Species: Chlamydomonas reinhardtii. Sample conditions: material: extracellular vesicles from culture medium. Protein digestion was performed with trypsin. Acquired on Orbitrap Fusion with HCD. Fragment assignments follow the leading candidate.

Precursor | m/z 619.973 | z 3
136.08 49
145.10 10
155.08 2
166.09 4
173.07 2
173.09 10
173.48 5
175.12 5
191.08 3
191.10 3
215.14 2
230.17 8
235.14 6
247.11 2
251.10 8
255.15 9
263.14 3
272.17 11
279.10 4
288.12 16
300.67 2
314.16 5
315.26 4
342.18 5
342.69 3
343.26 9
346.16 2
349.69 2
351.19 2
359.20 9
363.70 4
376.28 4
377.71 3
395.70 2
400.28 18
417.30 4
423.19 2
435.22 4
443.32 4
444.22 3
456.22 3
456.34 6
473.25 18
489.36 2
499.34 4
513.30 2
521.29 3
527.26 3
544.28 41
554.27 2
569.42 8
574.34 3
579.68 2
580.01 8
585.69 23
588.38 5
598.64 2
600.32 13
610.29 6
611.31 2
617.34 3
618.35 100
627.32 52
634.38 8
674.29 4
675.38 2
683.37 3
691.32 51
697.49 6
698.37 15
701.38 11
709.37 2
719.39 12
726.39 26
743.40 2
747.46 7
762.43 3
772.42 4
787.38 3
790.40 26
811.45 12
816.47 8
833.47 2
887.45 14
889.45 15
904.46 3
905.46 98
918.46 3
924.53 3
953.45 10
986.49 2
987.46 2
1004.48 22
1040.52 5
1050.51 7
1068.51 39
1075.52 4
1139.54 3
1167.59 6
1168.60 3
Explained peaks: 175.12 [y1 +R] | 272.17 [y2 +P] | 359.20 [y3 +S] | 473.25 [y4 +N] | 544.28 [y5 +A] | 691.32 [y6 +M[Oxidation]] | 346.16 [y6^2] | 395.70 [y7^2 +V] | 953.45 [y8 +Y] | 343.26 [b1 +[TMT6plex]-L] | 400.28 [b2 +G] | 618.35 [b3 +W[Dioxidation]] | 719.39 [b4 +T] | 905.46 [b6 +AD] | 1167.59 [b8 +YV] | 255.15 [y2-NH3] | 342.18 [y3-NH3] | 456.22 [y4-NH3] | 527.26 [y5-NH3] | 627.32 [y6-CH4SO] | 674.29 [y6-NH3] | 314.16 [y6-CH4SO^2] | 726.39 [y7-CH4SO] | 363.70 [y7-CH4SO^2] | 889.45 [y8-CH4SO] | 1004.48 [y9-CH4SO] | 1075.52 [y10-CH4SO] | 701.38 [b4-H2O] | 772.42 [b5-H2O] | 887.45 [b6-H2O] | 1050.51 [b7-H2O] | 315.26 [a1] | 598.64 [parent-CH4SO^3] | 145.10 [int TA-CO] | 155.08 [int TA-H2O] | 173.09 [int TA] | 235.14 [int YV-CO] | 247.11 [int VM[Oxidation]] | 251.10 [int DY-CO] | 263.14 [int YV] | 279.10 [int DY] | 288.12 [int TAD] | 136.08 [Y immonium] | 230.17 [tag ion]
Candidate: [TMT6plex]-LGW[Dioxidation]TADYVM[Oxidation]ANSPR [90%]
Formula: C78[13C]4H125N20[15N]O26S
Share of listed intensity explained: 70%
Bonds covered: 12 of 13
Source protein: Pherophorin domain-containing protein (CHLRE_09g396100v5, A0A2K3DD77)
Protein positions: 121-134
Measured neutral mass: 1856.897 Da